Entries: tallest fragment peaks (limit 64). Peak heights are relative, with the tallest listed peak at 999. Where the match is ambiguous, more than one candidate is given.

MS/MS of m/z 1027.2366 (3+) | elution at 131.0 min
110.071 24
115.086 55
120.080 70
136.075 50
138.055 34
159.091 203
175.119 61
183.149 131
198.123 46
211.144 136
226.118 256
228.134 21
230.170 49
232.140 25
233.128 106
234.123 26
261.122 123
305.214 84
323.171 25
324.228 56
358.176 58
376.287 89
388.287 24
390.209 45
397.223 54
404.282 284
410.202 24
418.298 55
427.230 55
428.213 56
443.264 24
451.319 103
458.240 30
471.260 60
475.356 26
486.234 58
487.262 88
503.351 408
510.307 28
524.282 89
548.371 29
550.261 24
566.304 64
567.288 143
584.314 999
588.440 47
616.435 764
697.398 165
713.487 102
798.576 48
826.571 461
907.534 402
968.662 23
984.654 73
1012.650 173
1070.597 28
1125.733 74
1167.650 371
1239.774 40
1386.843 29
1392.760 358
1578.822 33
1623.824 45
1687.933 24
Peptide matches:
- (+304.21)-VVLPLWLNFDGEPQPYPILPPGTGR (very strong)
Elemental formula: C141[13C]7H224N32[15N]2O37; Calculated mass: 3078.6867 Da; Intensity explained: 90%; Bond coverage: 20 of 24; Species: Mus musculus; Observed mass: 3078.688 Da; Residues the ladder does not order: G11-E12, P13-Q14, P17-I18, G22-T23
What each peak is: 175.119 is y1+ +R, 232.140 is y2+ +G, 390.209 is y4+ +GT, 487.262 is y5+ +P, 584.314 is y6+ +P, 697.398 is y7+ +L, 907.534 is y9+ +PI, 1070.597 is y10+ +Y, 1167.650 is y11+ +P, 1392.760 is y13+ +PQ, 1578.822 is y15+ +GE, 404.282 is b1+ +(+304.21)-V, 503.351 is b2+ +V, 616.435 is b3+ +L, 713.487 is b4+ +P, 826.571 is b5+ +L, 1012.650 is b6+ +W, 1125.733 is b7+ +L, 1239.774 is b8+ +N, 1386.843 is b9+ +F, 1687.933 is b12+ +DGE, 566.304 is y6-H2O+, 567.288 is y6-NH3+, 376.287 is a1+, 475.356 is a2+, 588.440 is a3+, 798.576 is a5+, 984.654 is a6+, 183.149 is internal-LP-CO, 198.123 is internal-PQ-CO, 211.144 is internal-LP, 226.118 is internal-PQ, 228.134 is internal-LN, 233.128 is internal-PY-CO, 261.122 is internal-PY, 323.171 is internal-PQP, 324.228 is internal-LPL, 358.176 is internal-PYP, 397.223 is internal-PLW, 410.202 is internal-PPGTG, 471.260 is internal-PYPI, 486.234 is internal-PQPY, 510.307 is internal-LPLW, 120.080 is Imm-F, 136.075 is Imm-Y, 159.091 is Imm-W, 305.214 is whole tag

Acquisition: In terms of species, the sample is from Mus musculus. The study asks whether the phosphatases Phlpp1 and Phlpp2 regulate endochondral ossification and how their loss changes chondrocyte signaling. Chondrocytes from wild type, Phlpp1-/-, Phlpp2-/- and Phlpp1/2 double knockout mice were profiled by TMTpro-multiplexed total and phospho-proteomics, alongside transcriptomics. Conditions of this sample: material: chondrocytes; extract: total protein (unenriched); fraction: 11. The digesting enzyme was trypsin. MS/MS acquired on Orbitrap Fusion Lumos.